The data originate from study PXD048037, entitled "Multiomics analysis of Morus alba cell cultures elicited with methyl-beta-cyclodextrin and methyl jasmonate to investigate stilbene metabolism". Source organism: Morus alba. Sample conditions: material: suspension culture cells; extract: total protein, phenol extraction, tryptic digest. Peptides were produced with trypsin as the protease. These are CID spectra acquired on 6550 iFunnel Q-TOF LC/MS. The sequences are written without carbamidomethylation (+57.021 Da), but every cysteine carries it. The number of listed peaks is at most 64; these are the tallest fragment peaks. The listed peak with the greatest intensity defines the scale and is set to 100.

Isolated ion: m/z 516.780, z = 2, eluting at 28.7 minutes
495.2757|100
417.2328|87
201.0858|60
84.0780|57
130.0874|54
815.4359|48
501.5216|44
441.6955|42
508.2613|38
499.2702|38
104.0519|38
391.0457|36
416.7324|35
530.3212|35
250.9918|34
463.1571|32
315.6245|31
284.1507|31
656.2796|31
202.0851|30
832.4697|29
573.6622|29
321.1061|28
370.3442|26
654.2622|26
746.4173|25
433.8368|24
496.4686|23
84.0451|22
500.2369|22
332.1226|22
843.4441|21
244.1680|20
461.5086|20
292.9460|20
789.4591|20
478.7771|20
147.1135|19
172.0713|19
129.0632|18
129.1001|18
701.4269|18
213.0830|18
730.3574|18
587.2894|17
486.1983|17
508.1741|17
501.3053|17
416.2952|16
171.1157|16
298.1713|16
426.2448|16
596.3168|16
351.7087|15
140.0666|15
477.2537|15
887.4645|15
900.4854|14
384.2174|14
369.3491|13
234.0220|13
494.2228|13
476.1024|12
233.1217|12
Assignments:
- y1 +K, 147.1135
- y5, 530.3212
- y6 +K(+43.01), 701.4269
- y7 +M, 832.4697
- y7++, 416.7324
- b2 +AE, 201.0858
- b3 +M, 332.1226
- y1-H2O, 129.1001
- y1-NH3, 130.0874
- y7-NH3, 815.4359
- b4-NH3, 486.1983
- b6-H2O, 656.2796
- p-NH3++, 508.2613
- E-H2O immonium, 84.0451
- M immonium, 104.0519
Candidates, best first: {"AEMK(+43.01)NGVLK": 0.90}
Explained intensity: 28%; Bond coverage: 4 of 8; Residues whose order the peaks leave open: A1-E2, N5-L8